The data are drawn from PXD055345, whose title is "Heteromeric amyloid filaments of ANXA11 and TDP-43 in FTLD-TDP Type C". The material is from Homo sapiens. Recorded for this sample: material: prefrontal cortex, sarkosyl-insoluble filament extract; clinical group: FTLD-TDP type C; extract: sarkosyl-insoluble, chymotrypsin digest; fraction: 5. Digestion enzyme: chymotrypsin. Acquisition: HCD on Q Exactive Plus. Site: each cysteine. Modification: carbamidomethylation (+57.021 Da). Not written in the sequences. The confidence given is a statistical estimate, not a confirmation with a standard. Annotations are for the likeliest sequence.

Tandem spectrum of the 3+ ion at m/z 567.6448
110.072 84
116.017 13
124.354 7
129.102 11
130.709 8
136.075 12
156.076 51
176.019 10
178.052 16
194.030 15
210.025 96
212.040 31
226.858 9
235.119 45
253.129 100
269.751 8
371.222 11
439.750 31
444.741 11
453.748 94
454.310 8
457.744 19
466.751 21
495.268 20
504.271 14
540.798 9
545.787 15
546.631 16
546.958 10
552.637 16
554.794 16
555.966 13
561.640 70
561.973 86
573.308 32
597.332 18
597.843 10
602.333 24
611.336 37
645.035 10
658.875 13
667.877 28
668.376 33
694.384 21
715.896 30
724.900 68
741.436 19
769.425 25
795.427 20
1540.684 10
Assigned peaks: {"y2": 253.129, "b8++": 453.748, "prec-NH3+++": 561.973, "Imm-H": 110.072, "prec-H2O+++": 561.640, "b13++": 724.900, "y1": 156.076, "y2-H2O": 235.119, "b11++": 611.336, "b12++ iso1": 668.376, "b5": 573.308, "b13-H2O++": 715.896, "b12++": 667.877, "b7": 769.425, "b11-H2O++": 602.333, "y8++": 466.751, "y6": 694.384, "y7": 795.427, "b9-H2O++": 495.268, "y8-H2O++": 457.744, "a7": 741.436, "b10++": 554.794, "b10-H2O++": 545.787, "b9++": 504.271, "b12-H2O++": 658.875, "b8-H2O++": 444.741}
Likeliest peptide: SRNSKPVHTTILNPH (confidence 99%)
Modifications: none; Formula: C73H121N25O22; Error: +0.5 ppm; Matched intensity: 71%; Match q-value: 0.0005; From protein: Calcium/calmodulin-dependent protein kinase type II subunit alpha (CAMK2A, Q9UQM7); Observed mass: 1699.913 Da; Termini: one end was not made by the enzyme; Stretches of unproven order: S1-K5, P6-V7